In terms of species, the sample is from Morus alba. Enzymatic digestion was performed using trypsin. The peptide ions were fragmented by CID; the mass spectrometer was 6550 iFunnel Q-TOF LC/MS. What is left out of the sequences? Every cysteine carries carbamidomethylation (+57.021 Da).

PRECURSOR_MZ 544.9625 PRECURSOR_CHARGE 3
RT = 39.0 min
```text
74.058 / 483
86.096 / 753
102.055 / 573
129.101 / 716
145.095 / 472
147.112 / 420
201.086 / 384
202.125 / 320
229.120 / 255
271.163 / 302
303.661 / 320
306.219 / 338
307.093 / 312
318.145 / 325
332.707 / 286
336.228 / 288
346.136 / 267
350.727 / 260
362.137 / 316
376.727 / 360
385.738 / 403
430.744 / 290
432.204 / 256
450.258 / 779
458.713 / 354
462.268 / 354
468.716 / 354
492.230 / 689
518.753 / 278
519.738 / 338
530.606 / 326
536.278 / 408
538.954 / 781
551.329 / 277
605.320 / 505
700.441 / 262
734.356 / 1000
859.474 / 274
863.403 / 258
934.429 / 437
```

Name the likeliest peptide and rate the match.
KKLDLTAEELSEEK
Match confidence: secure, 99%
Competing matches: none close

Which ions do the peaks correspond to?
mz,ion
74.06,Imm-T
86.10,Imm-L/I
102.06,Imm-E
129.10,b2 2+
147.11,y1
201.09,internal-AE
385.74,b7 2+
432.20,y7 2+
450.26,b8 2+
458.71,y8-H2O 2+
492.23,y4
538.95,precursor-H2O 3+
605.32,y5
734.36,y6
863.40,y7
934.43,y8

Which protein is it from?
Malate dehydrogenase (L484_021433, W9RPQ1, Morus notabilis), residues 312 to 325.

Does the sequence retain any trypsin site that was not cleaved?
Yes; the enzyme missed 2, after K1 and K2.